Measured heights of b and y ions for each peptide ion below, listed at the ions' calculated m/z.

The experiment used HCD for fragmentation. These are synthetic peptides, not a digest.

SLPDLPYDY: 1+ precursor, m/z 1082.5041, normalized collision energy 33
{182.081, 5%} "y1"
{201.123, 14%} "b2"
{297.108, 16%} "y2"
{298.176, 25%} "b3"
{413.203, 17%} "b4"
{460.171, 19%} "y3"
{526.287, 4%} "b5"
{557.224, 100%} "y4"
{670.308, 10%} "y5"
{882.388, 6%} "y7"

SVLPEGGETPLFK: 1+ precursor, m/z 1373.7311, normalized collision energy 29
{187.108, 3%} "b2"
{294.181, 11%} "y2"
{504.318, 100%} "y4"
{583.309, 2%} "b6"
{605.366, 36%} "y5"
{640.330, 2%} "b7"
{734.408, 6%} "y6"
{769.373, 9%} "b8"
{791.430, 8%} "y7"
{848.451, 28%} "y8"
{870.420, 22%} "b9"
{967.473, 3%} "b10"
{977.494, 3%} "y9"
{1074.547, 91%} "y10"
{1080.557, 9%} "b11"
{1187.631, 23%} "y11"
{1227.626, 14%} "b12"

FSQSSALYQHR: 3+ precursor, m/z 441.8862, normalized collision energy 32
{156.593, 1%} "y2²⁺"
{175.119, 39%} "y1"
{235.108, 16%} "b2"
{302.154, 11%} "y4²⁺"
{312.178, 37%} "y2"
{358.696, 16%} "y5²⁺"
{363.166, 2%} "b3"
{394.214, 11%} "y6²⁺"
{437.730, 10%} "y7²⁺"
{440.236, 55%} "y3"
{481.246, 16%} "y8²⁺"
{545.275, 2%} "y9²⁺"
{588.791, 7%} "y10²⁺"
{603.300, 100%} "y4"
{608.267, 2%} "b6"
{716.384, 42%} "y5"
{787.421, 26%} "y6"
{874.453, 29%} "y7"
{961.485, 40%} "y8"

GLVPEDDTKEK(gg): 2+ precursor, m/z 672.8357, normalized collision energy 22
{171.113, 4%} "b2"
{270.181, 9%} "b3"
{538.249, 100%} "y8²⁺"
{587.783, 10%} "y9²⁺"
{619.341, 1%} "y4"
{849.395, 2%} "y6"
{978.437, 1%} "y7"
{1075.490, 33%} "y8"

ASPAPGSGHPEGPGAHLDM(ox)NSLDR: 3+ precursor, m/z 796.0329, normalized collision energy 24
{256.129, 10%} "b3"
{327.166, 20%} "b4"
{812.873, 20%} "y15²⁺"
{1030.466, 100%} "y20²⁺"
{1065.985, 10%} "y21²⁺"
{1114.511, 10%} "y22²⁺"

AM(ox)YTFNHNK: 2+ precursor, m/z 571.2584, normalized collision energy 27
{147.113, 16%} "y1"
{219.080, 54%} "b2"
{261.156, 14%} "y2"
{382.143, 8%} "b3"
{398.215, 11%} "y3"
{462.222, 16%} "y7²⁺"
{483.191, 3%} "b4"
{512.258, 11%} "y4"
{535.740, 24%} "y8²⁺"
{659.326, 24%} "y5"
{760.374, 43%} "y6"
{881.361, 11%} "b7"
{923.437, 100%} "y7"
{995.404, 3%} "b8"

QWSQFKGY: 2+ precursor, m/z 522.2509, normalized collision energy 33
{182.081, 100%} "y1"
{239.103, 26%} "y2"
{315.145, 7%} "b2"
{365.182, 3%} "y6²⁺"
{367.198, 51%} "y3"
{402.177, 8%} "b3"
{431.714, 9%} "b7²⁺"
{514.266, 50%} "y4"
{642.325, 6%} "y5"
{677.304, 6%} "b5"
{729.357, 46%} "y6"
{862.421, 8%} "b7"
{915.436, 4%} "y7"